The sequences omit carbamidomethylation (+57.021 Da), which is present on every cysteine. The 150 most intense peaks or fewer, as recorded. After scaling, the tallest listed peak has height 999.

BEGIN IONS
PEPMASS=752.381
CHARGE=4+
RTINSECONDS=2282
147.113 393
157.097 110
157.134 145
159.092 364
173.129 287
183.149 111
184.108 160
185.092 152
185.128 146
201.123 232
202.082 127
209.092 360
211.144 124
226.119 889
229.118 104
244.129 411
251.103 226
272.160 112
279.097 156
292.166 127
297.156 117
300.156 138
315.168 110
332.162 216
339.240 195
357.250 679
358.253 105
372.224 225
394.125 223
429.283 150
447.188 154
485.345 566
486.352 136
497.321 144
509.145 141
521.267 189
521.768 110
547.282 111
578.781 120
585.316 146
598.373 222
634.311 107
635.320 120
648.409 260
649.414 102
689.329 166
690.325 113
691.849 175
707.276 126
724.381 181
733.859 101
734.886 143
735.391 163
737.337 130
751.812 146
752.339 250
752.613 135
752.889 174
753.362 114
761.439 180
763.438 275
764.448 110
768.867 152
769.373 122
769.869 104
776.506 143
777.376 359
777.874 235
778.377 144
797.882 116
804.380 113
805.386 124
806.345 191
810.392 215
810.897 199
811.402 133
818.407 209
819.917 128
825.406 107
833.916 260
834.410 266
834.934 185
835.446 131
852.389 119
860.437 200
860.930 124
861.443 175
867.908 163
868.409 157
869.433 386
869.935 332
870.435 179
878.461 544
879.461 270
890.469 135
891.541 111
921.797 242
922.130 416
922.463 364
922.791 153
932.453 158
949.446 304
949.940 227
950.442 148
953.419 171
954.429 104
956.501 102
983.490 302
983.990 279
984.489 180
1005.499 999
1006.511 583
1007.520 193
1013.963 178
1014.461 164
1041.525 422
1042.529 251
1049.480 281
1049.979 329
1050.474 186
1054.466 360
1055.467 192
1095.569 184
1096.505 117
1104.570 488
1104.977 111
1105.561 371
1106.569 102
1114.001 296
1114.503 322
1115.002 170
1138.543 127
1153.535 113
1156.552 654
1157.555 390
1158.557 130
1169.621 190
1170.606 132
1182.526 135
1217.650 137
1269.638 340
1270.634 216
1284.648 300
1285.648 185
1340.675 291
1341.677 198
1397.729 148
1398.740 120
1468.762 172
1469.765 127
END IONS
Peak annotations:
y1 147.113
b4^3+ 157.097
int IA-CO 157.134
immonium W 159.092
int SI-CO 173.129
int PL-CO 183.149
int PS 185.092
int IA 185.128
int SI 201.123
int PL 211.144
b2-H2O 226.119
int LD 229.118
b2 244.129
int DY-CO 251.103
int SIA 272.160
int DY 279.097
int KY 292.166
int ALD 300.156
int PSF 332.162
y3-H2O 339.240
y3 357.250
y3 M+1 358.253
b3 372.224
int DYD 394.125
int PSFD 447.188
y4 485.345
y4 M+1 486.352
y8^2+ 521.267
y8^2+ M+1 521.768
y9^2+ 578.781
y10^2+ 635.320
y5 648.409
y5 M+1 649.414
int PSFDNK 689.329
b12^2+ 733.859
y6 763.438
y6 M+1 764.448
b13-NH3^2+ 768.867
b13-NH3^2+ M+1 769.373
b13-NH3^2+ M+2 769.869
b13^2+ 777.376
b13^2+ M+1 777.874
b13^2+ M+2 778.377
b7 818.407
b14-NH3^2+ 825.406
b14^2+ 833.916
b14^2+ M+1 834.410
b15^2+ 869.433
b15^2+ M+1 869.935
b15^2+ M+2 870.435
y7 878.461
y7 M+1 879.461
y23^3+ 921.797
y23^3+ M+1 922.130
y23^3+ M+2 922.463
y23^3+ M+3 922.791
b8 932.453
b17^2+ 983.490
b17^2+ M+1 983.990
b17^2+ M+2 984.489
y8 1041.525
y8 M+1 1042.529
y9-H2O 1138.543
y9 1156.552
y9 M+1 1157.555
y9 M+2 1158.557
y10 1269.638
y10 M+1 1270.634
y11 1340.675
y11 M+1 1341.677
Shortlist:
- KDKPSFDNKYGWSIALDYDDYKPLK, 0.99
Molecular formula: C140H204N32O42
Theoretical neutral mass: 3005.4811 Da
Matched intensity: 53%
Measured neutral mass: 3005.495 Da

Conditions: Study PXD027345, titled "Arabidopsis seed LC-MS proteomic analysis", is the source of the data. In terms of species, the sample is from Arabidopsis thaliana. Sample details: strain: Columbia-0; material: germinating seeds; genotype: wild type; extract: total protein, chloroform/methanol precipitation, tryptic digest. Protease used: trypsin. Note that the data were acquired on Q Exactive HF with HCD fragmentation.